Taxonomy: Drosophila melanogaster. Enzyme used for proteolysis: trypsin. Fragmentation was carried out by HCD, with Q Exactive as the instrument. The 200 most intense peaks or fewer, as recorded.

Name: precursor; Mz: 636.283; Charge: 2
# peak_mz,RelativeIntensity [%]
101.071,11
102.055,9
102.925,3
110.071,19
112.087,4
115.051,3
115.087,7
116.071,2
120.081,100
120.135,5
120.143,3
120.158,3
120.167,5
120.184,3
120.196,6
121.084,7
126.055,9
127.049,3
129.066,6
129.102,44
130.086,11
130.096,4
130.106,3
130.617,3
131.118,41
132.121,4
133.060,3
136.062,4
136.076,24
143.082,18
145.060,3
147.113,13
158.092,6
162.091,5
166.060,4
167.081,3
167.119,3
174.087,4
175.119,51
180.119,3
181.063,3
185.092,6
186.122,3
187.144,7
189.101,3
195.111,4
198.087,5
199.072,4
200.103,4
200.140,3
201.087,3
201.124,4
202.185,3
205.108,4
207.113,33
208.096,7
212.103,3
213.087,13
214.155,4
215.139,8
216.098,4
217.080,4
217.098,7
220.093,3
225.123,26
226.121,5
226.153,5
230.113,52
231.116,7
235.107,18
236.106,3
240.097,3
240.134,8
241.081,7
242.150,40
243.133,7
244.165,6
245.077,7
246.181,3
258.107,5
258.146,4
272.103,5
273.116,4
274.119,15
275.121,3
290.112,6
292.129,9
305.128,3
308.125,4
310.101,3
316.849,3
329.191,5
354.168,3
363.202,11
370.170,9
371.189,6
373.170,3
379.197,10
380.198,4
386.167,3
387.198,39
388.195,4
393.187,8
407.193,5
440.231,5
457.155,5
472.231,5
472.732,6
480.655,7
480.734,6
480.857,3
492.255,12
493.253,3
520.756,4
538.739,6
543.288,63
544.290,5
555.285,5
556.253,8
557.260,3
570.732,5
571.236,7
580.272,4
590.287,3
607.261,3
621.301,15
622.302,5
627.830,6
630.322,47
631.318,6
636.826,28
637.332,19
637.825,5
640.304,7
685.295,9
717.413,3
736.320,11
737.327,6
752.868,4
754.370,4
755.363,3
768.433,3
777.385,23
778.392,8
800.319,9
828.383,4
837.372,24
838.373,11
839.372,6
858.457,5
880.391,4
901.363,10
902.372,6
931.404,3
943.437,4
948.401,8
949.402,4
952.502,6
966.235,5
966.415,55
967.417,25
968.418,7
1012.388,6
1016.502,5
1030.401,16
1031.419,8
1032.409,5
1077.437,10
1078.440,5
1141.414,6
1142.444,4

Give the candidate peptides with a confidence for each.
LQETDEYAM[+15.9949]R
P(correct): 99%

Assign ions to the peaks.
y8-CH4SO+ 966.415
y1+ 175.119
b2+ 242.150
b2-NH3+ 225.123
y8-CH4SO+ isotope 967.417
Imm-Y 136.076
y7-CH4SO+ 837.372
y8+ 1030.401
y4-CH4SO+ 492.255
Imm-Q 101.071
y6-CH4SO+ 736.320
y7-CH4SO+ isotope 838.373
y7+ 901.363
y5+ 685.295
y6+ 800.319
Imm-E 102.055
y4+ 556.253
y3+ 393.187
y8-CH4SO+ 2nd isotope 968.418
y9-NH3++ 571.236
b3+ 371.189
y7-CH4SO+ 2nd isotope 839.372
y7+ isotope 902.372
y1-NH3+ 158.092
y6-CH4SO+ isotope 737.327
y8-H2O+ 1012.388
y9-H2O++ 570.732
y3-CH4SO+ 329.191
b4+ 472.231
Imm-R-NH3 112.087
a2+ 214.155
y4+ isotope 557.260
y2-NH3+ 305.128
b3-NH3+ 354.168